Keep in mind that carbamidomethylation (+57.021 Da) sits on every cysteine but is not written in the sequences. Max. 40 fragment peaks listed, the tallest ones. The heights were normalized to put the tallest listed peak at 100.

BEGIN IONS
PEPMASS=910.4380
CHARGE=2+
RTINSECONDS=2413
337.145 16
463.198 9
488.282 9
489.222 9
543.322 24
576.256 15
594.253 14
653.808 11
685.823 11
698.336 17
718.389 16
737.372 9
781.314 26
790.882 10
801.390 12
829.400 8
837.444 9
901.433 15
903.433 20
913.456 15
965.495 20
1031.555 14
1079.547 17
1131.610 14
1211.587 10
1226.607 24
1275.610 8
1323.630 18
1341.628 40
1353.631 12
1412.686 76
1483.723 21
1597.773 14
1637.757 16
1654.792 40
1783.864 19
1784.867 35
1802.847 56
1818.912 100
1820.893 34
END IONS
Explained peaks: y3 337.145, y6 594.253, b8 837.444, b9 965.495, b10 1079.547, b11 1226.607, b12 1341.628, b13 1412.686, b14 1483.723, b15 1597.773, b16 1654.792, y15-H2O++ 801.390, b7-H2O 718.389, b12-H2O 1323.630, b13-NH3++ 698.336, b15-NH3++ 790.882, b16-NH3 1637.757, precursor-H2O++ 901.433
Possible sequences:
#1 EALLHTATQNFDAANGF | confident
Modified residues: none
Molecular formula: C80H118N22O27
Mass error: +4.3 ppm
Intensity explained: 46%
Bonds covered: 9 of 16

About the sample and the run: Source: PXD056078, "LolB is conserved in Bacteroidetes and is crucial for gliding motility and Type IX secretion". The sample analysed here came from Flavobacterium johnsoniae. The digestion used trypsin. Instrument used: timsTOF Pro.